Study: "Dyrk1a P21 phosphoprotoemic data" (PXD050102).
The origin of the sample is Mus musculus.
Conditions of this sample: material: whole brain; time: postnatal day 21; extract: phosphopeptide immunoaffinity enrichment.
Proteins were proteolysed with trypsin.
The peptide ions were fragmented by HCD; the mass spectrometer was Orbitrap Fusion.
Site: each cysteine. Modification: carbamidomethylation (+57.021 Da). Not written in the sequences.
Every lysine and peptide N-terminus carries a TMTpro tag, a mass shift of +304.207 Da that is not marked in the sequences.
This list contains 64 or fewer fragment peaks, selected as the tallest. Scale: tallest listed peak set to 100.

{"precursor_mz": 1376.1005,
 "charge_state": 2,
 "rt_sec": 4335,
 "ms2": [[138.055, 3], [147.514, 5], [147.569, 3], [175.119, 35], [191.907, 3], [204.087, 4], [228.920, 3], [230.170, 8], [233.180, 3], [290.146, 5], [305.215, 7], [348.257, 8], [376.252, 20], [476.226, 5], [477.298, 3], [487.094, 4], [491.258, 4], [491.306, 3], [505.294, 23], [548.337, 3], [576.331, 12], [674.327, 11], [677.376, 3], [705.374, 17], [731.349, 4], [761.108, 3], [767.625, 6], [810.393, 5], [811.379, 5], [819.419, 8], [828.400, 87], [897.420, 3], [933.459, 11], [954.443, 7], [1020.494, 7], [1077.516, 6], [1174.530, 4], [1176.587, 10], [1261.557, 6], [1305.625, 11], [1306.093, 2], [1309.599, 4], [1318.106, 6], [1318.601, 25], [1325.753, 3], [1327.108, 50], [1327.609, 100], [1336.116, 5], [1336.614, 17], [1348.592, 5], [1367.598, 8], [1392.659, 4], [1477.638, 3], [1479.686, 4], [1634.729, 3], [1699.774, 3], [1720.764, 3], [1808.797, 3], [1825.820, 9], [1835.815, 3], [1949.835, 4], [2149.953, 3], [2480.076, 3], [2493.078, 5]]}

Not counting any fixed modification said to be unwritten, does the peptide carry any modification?
Yes, the peptide has phosphorylation on S16.

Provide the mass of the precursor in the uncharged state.
Computed: 2750.186 Da. Method: (m/z − 1.00728) × 2.

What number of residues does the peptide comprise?
Its length is 23 residues.

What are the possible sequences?
AEAENNSGVESSGYGS[Phospho]PGPTWDR
Confidence in the match: almost certain
Alternative assignments: none found

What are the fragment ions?
  175.119 y1
  290.146 y2
  305.215 tag ion
  348.257 a1
  376.252 b1
  476.226 y3
  477.298 a2
  505.294 b2
  548.337 a3
  576.331 b3
  674.327 y5
  677.376 a4
  705.374 b4
  731.349 y6
  810.393 y7-H2O
  811.379 y7-NH3
  819.419 b5
  828.400 y7
  897.420 y8-H3PO4
  933.459 b6
  954.443 y9-H3PO4
  1020.494 b7
  1077.516 b8
  1174.530 y11-H3PO4
  1176.587 b9
  1261.557 y12-H3PO4
  1305.625 b10
  1327.108 p-H3PO4++
  1327.609 p-H3PO4++ M+1
  1348.592 y13-H3PO4
  1392.659 b11
  1477.638 y14-H3PO4
  1479.686 b12
  1699.774 b14
  1720.764 y17-H3PO4
  1825.820 b16-H3PO4

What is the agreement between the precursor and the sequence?
Taking 1376.0964 as the calculated m/z, the error equals +3.0 ppm.

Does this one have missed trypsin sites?
None.

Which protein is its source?
Isoform 2 of ATP-dependent RNA helicase A (Dhx9, O70133-2), residues 122 to 144 (shared; other genes: 1).